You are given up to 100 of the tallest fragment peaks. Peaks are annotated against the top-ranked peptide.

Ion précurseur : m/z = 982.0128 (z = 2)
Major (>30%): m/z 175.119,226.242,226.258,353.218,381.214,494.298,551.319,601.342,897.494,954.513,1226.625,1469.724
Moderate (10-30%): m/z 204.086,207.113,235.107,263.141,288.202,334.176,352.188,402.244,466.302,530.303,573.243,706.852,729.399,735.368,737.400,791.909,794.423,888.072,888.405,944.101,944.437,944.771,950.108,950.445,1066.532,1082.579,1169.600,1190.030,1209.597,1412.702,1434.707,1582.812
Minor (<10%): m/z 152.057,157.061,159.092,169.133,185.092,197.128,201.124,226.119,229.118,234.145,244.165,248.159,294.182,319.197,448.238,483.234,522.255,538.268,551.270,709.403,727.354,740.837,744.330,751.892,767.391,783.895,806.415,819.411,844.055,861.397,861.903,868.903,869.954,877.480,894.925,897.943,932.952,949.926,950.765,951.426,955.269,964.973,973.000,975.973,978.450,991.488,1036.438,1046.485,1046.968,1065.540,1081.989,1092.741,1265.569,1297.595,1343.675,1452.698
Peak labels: 175.119 is y1 +R, 288.202 is y2 +L, 402.244 is y3 +N, 530.303 is y4 +Q, 601.342 is y5 +A, 729.399 is y6 +Q, 897.494 is y8 +PA, 954.513 is y9 +G, 1082.579 is y10 +Q, 1169.600 is y11 +S, 1226.625 is y12 +G, 1412.702 is y13 +W, 706.852 is y13++, 1469.724 is y14 +G, 735.368 is y14++, 1582.812 is y15 +I, 791.909 is y15++, 869.954 is y17++ +GV, 381.214 is b4, 494.298 is b5 +I, 551.319 is b6 +G, 737.400 is b7 +W, 794.423 is b8 +G, 1066.532 is b11 +SQG, 1065.540 is y10-NH3, 1209.597 is y12-NH3, 1452.698 is y14-NH3, 207.113 is b2-H2O, 197.128 is a2, 353.218 is a4, 466.302 is a5, 709.403 is a7, 973.000 is precursor-H2O++, 226.119 is internal-GPA, 159.092 is Imm-W
Possible peptides:
1. [-17.0265]-QIGVIGWGSQGPAQAQNLR [0.99]
Elemental formula: C86H135N27O26
Share of listed intensity explained: 58%
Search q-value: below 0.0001
Protein match: Ketol-acid reductoisomerase, chloroplastic (At3g58610, Q05758)
Residues: 121-139
Neutral mass: 1962.011 Da

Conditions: The sample was prepared from Arabidopsis thaliana. The study tracks how the Arabidopsis phosphoproteome responds to abscisic acid over time in shoots and roots. Two-week-old wild-type Col-0 seedlings were treated with 50 µM ABA for 0, 15, 30 and 90 min, with three independent biological replicates per condition. Recorded for this sample: strain: Col-0; genotype: wild type; material: root; treatment: abscisic acid (ABA); dose: 50 µM; time: 0 min; extract: phosphopeptide enrichment (HAMMOC). Digestion enzyme: trypsin. Recorded with HCD fragmentation (instrument: Q Exactive).